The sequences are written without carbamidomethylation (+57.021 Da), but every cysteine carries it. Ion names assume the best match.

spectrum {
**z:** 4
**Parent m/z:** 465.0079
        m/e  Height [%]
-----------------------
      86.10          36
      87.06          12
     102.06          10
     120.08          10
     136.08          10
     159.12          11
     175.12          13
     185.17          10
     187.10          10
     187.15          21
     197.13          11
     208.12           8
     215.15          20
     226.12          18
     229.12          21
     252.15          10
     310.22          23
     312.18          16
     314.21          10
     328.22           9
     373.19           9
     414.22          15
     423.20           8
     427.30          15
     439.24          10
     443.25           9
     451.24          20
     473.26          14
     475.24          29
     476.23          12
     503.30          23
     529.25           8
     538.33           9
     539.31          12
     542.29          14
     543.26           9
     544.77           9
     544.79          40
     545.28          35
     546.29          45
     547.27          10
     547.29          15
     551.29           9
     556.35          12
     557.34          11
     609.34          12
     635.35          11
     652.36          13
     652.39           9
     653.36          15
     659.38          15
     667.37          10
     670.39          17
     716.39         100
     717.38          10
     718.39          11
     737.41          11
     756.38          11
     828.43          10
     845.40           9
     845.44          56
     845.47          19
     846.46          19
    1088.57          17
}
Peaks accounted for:
86.10	immonium L/I
102.06	immonium E
136.08	immonium Y
175.12	y1
187.15	a2
310.22	b3-H2O
312.18	y2
314.21	int. TIV
328.22	b3
443.25	int. TIVE
475.24	y3
529.25	y4-NH3
538.33	b5-H2O
544.77	y10++
556.35	b5
652.36	b6-H2O
653.36	b6-NH3
670.39	b6
716.39	y6
756.38	y14-H2O++
845.44	y7
1088.57	y10
Best candidate: ITIVENVGSVEGLAYHR 0.99
Calculated monoisotopic mass: 1855.9792 Da; Intensity explained: 42%; Cleavages seen: 9 of 16; Protein: Prolow-density lipoprotein receptor-related protein 1 (LRP1, Q07954); Protein's organism: Homo sapiens; Precursor neutral mass: 1856.002 Da; Residues whose order the peaks leave open: I1-I3, V4-E5, G8-V10, G12-A14

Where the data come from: The sample was taken from Homo sapiens. The proteins had been digested by trypsin. The data come from TripleTOF 5600.